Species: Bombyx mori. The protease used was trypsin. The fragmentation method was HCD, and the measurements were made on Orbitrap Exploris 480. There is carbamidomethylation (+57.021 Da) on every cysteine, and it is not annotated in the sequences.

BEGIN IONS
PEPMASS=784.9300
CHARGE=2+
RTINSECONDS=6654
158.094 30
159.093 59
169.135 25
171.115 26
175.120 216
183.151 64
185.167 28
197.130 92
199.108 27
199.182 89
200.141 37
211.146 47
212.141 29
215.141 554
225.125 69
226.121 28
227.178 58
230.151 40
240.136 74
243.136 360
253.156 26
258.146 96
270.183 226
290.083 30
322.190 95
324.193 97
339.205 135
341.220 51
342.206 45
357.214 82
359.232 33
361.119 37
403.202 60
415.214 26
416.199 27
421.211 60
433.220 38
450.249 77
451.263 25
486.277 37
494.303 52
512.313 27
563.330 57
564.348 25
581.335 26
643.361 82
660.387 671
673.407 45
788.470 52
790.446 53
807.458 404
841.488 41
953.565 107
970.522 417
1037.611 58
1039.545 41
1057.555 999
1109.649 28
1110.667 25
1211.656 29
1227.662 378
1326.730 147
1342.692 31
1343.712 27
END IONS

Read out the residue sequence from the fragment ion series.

Precursor record: m/z 784.9300 | charge 2+ | neutral mass 1567.845 Da.

y series (read from the C-terminus; start 19.018, water plus a proton):
y1 175.120: +156.102 = R
y2 322.190: +147.070 = F
y3 450.249: +128.059 = Q
y4 563.330: +113.081 = L/I
y5 660.387: +97.057 = P
y6 807.458: +147.071 = F
y7 970.522: +163.064 = Y
y8 1057.555: +87.033 = S
y? 1227.662: +170.107 = a mass that would fit A + V, or G + L/I
y? 1326.730: +99.068 = V
MH+ - last y ion: 242.12 = a mass that would fit E + L/I, or K + N

b series, N-terminal residue first, counted from a proton (1.007):
b2 243.136: +242.129 = a mass that would fit E + L/I, or K + N
b3 342.206: +99.070 = V
b? 512.313: +170.107 = a mass that would fit A + V, or G + L/I

What the steps support is {242.129}V{170.107}SYFPLQFR; they leave the rest open. Leu and Ile weigh the same, so both are written L.

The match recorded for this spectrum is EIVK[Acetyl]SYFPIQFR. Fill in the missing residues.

242.129 = EI (calculated 242.127)
170.107 = K[Acetyl] (calculated 170.106)
Its calculated mass is 1567.840 Da, and the precursor gives 1567.845.

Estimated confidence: 90%
Annotated peaks: 175.120 y1, 322.190 y2, 450.249 y3, 563.330 y4, 660.387 y5, 807.458 y6, 970.522 y7, 1057.555 y8, 1227.662 y9, 1326.730 y10, 243.136 b2, 342.206 b3, 512.313 b4, 158.094 y1-NH3, 433.220 y3-NH3, 643.361 y5-NH3, 1039.545 y8-H2O, 225.125 b2-H2O, 324.193 b3-H2O, 494.303 b4-H2O, 581.335 b5-H2O, 215.141 a2, 183.151 int(PI-CO), 211.146 int(PI), 230.151 int(K[Acetyl]S-CO), 240.136 int(K[Acetyl]S-H2O), 258.146 int(K[Acetyl]S), 270.183 int(VK[Acetyl]), 339.205 int(PIQ), 357.214 int(VK[Acetyl]S), 403.202 int(K[Acetyl]SY-H2O), 421.211 int(K[Acetyl]SY), 486.277 int(FPIQ)